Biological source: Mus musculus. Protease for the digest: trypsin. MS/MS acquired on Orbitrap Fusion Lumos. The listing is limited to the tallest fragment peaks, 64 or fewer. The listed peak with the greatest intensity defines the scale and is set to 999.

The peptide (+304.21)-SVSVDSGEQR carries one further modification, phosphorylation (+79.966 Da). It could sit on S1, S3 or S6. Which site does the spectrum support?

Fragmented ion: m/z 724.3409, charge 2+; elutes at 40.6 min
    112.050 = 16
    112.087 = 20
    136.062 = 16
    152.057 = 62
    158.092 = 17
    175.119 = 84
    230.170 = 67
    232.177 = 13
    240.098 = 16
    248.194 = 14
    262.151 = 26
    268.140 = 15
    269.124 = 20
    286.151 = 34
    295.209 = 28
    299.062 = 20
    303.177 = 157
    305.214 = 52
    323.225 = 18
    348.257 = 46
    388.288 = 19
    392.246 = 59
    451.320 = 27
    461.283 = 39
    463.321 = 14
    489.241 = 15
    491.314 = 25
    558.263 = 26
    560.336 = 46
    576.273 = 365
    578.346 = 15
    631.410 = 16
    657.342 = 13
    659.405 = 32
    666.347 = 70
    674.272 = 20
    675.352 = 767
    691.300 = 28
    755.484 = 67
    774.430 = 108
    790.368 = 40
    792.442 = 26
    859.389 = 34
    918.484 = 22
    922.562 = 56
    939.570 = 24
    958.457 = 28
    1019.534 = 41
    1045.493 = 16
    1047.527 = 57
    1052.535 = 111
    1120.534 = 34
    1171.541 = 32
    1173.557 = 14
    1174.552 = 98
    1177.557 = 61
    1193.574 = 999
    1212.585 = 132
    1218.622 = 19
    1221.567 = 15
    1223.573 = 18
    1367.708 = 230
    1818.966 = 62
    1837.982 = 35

b1 at 392.246 and b2 at 491.314 can be matched with the modification on S3, but not with it on S1. Evidence: y5 at 576.273, y6 at 691.300 and y7 at 790.368. Fits S3. Does not fit S6. The modification resides on S3; written in full, (+304.21)-SVS(+79.97)VDSGEQR.

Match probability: 99%
Peak labels: 675.352 (prec-H3PO4++); 576.273 (y5); 303.177 (y2); 774.430 (b5-H3PO4); 175.119 (y1); 392.246 (b1); 1047.527 (b8-H3PO4); 305.214 (cleaved tag); 560.336 (b3-H3PO4); 790.368 (y7); 286.151 (y2-NH3); 859.389 (y8-H3PO4); 659.405 (b4-H3PO4); 958.457 (y9-H3PO4); 691.300 (y6); 558.263 (y5-H2O); 491.314 (b2); 918.484 (b7-H3PO4); 674.272 (y6-NH3); 112.087 (R-NH3 immonium); 158.092 (y1-NH3); 489.241 (y4); 463.321 (a2)